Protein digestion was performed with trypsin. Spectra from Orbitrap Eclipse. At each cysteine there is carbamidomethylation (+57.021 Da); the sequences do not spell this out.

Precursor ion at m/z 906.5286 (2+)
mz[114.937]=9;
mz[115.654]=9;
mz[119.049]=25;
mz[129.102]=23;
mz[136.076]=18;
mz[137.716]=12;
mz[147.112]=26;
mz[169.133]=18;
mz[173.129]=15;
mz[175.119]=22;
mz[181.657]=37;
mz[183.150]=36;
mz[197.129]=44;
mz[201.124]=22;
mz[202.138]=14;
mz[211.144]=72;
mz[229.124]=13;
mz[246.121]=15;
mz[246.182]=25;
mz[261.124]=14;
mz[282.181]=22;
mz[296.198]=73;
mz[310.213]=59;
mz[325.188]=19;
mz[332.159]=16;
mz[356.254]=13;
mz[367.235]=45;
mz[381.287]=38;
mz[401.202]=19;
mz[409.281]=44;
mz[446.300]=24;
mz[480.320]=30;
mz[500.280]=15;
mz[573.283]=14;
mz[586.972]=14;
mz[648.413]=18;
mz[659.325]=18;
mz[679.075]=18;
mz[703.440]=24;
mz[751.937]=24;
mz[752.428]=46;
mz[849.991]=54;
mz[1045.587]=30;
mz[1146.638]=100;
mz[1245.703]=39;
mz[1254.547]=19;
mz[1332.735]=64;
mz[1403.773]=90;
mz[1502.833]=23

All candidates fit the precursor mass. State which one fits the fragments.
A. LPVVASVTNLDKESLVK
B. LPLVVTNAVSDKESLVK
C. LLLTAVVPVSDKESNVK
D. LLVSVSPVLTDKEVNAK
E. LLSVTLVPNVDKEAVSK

A; LPVVASVTNLDKESLVK. Counting the matched b and y ions gives 16 for A, 6 for B, 3 for C, 2 for D and 2 for E.

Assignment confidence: secure, 99%
Labelled peaks: y1-H2O = 129.102, y1 = 147.112, PV-CO internal = 169.133, VT-CO internal = 173.129, a2 = 183.150, PV internal = 197.129, VT internal = 201.124, b2 = 211.144, y2 = 246.182, PVV internal = 296.198, b3 = 310.213, PVVA internal = 367.235, a4 = 381.287, b4 = 409.281, y4 = 446.300, b5 = 480.320, b7-H2O = 648.413, y6 = 703.440, y14²⁺ = 751.937, y16²⁺ = 849.991, y9 = 1045.587, y10 = 1146.638, y11 = 1245.703, y12 = 1332.735, y13 = 1403.773, y14 = 1502.833